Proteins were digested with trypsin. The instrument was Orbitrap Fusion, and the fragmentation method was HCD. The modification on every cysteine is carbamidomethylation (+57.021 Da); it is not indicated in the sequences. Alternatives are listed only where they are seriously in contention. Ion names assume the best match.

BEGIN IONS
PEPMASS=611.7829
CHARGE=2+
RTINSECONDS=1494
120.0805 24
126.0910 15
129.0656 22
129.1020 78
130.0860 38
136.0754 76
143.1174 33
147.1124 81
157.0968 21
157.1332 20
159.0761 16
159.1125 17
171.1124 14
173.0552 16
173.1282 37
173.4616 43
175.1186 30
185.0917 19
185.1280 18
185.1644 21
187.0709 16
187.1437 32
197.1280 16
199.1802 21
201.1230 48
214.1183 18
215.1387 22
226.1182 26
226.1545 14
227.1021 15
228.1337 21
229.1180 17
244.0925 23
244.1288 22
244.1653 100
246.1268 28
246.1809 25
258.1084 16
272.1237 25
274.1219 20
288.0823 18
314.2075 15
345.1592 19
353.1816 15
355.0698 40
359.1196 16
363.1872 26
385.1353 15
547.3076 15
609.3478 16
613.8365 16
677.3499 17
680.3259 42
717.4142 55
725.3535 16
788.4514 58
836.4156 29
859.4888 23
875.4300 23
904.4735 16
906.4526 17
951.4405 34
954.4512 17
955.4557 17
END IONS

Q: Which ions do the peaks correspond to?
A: y1 +K at 147.1124 | y2 +P at 244.1653 | y6 at 680.3259 | y8 +GV at 836.4156 | y9 +D at 951.4405 | b2 +N[+0.9840]G at 173.0552 | b3 +V at 272.1237 | y1-H2O at 129.1020 | y1-NH3 at 130.0860 | y2-H2O at 226.1545 | a3 at 244.1288 | immonium Y at 136.0754

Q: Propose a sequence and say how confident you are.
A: N[+0.9840]GVDGVYSADPK
Assignment confidence: 98%
Alternatives: n/a

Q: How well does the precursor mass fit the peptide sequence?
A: The error is -0.1 ppm, given a calculated m/z of 611.7829.

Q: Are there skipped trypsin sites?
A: Missed cleavages: none.

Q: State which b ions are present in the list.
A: b2 and b3.